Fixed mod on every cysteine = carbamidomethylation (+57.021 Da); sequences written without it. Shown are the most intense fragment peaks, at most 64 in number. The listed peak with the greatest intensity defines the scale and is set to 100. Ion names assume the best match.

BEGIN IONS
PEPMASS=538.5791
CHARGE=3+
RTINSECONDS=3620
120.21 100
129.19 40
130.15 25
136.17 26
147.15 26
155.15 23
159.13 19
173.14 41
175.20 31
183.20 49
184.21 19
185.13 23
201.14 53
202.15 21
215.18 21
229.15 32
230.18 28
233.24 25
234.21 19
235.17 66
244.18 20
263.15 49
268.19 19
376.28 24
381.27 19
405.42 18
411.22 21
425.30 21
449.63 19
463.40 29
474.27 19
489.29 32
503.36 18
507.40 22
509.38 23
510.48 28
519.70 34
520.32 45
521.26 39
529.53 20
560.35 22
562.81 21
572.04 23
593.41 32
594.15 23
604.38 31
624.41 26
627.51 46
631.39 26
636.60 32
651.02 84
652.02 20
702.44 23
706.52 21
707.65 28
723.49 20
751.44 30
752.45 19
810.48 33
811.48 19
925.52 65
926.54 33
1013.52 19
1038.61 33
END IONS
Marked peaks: 120.21 -> F immonium | 159.13 -> W immonium | 175.20 -> y1 | 489.29 -> y3 | 507.40 -> y7++ | 572.04 -> y8++ | 604.38 -> y4 | 636.60 -> y9++ | 751.44 -> y5 | 752.45 -> y5 M+1 | 1013.52 -> y7
Peptide: NDLEEDFFDWKR
Reliability: near certain
Chemical formula: C73H100N18O24; Intensity explained: 18%; Protein match: MAM domain-containing protein (A0A913XEE5); Position in protein: 583-594; Measured neutral mass: 1612.715 Da; Order not shown by the fragments: N1-L3, D6-F7, W10-K11

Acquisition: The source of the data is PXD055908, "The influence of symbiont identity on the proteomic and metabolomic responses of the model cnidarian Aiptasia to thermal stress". The sample derives from Exaiptasia diaphana. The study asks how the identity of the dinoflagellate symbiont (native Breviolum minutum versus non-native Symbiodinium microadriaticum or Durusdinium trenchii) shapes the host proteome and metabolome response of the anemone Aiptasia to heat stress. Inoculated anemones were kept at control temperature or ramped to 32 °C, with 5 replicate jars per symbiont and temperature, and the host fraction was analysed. Sample details: material: host tissue fraction (symbionts removed). Peptides were generated by digestion with trypsin. Precursors were fragmented using HCD; instrument: Orbitrap Fusion Lumos. Expect fragment mass errors of up to 0.5 m/z.